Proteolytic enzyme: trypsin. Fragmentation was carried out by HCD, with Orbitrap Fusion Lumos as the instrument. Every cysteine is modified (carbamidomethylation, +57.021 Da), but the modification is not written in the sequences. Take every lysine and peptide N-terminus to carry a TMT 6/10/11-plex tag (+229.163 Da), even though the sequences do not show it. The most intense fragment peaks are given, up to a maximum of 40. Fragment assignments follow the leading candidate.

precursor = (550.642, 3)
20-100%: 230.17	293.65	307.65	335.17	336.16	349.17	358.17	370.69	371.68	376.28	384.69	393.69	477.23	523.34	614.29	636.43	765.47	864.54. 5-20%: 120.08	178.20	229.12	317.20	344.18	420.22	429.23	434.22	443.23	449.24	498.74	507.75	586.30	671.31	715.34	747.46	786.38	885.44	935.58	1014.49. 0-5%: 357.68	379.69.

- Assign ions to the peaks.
  120.08,imm(F)
229.12,internal VE
230.17,intact tag
307.65,b(3)^2
317.20,b(1)
349.17,b(4)-H2O^2
358.17,b(4)^2
376.28,y(1)
384.69,b(5)-H2O^2
393.69,b(5)^2
434.22,b(6)-H2O^2
443.23,b(6)^2
449.24,a(2)
477.23,b(2)
498.74,b(7)-H2O^2
507.75,b(7)^2
523.34,y(2)
586.30,a(3)
614.29,b(3)
636.43,y(3)
715.34,b(4)
747.46,y(4)-H2O
765.47,y(4)
786.38,b(5)
864.54,y(5)
885.44,b(6)
935.58,y(6)
1014.49,b(7)

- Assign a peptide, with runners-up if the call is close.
  SCHTAVELFK (firm)

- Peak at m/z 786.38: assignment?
  The m/z 786.38 peak is b(5), meaning the first 5 residues (SCHTA), charge 1+.

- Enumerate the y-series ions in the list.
  y1, y2, y3, y4, y5 and y6.